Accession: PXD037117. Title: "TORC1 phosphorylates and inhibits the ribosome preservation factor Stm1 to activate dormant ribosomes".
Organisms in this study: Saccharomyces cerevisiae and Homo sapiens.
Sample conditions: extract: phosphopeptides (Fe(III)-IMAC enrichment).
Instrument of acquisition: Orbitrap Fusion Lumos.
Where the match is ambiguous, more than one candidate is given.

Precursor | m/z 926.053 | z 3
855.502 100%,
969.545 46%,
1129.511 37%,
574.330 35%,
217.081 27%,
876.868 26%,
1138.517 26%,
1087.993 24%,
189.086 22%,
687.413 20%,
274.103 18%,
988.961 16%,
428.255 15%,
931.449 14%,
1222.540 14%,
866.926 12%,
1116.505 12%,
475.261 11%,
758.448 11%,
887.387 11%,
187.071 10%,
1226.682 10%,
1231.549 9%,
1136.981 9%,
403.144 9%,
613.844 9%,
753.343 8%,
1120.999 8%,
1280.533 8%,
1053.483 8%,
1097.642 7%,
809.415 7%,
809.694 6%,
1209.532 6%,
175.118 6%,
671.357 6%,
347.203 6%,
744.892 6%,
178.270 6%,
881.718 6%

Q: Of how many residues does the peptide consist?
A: Residue count: 24.

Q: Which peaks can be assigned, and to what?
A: y1 175.12 | y3 347.20 | y4 475.26 | y5 574.33 | y6 687.41 | y7 758.45 | y8 855.50 | y8^2 428.26 | y9 969.55 | y10 1097.64 | y11 1226.68 | y11^2 613.84 | y12^2 671.36 | y13^2 744.89 | y14^2 809.42 | y15^2 866.93 | y16^2 931.45 | y17^2 988.96 | y18^2 1053.48 | y19^2 1136.98 | y22^2 1280.53 | b2 217.08 | b3 274.10 | b4 403.14 | y19-98^2 1087.99 | y20-98^2 1138.52 | y22-98^2 1231.55 | a2 189.09 | internal-EG 187.07

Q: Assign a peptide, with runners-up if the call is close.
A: SEGETS[+79.9663]EDEDEFDEKNPAIVQTAR (0.98)

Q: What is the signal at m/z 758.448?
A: It is y7 at m/z 758.448: the last 7 residues (AIVQTAR), charge 1+.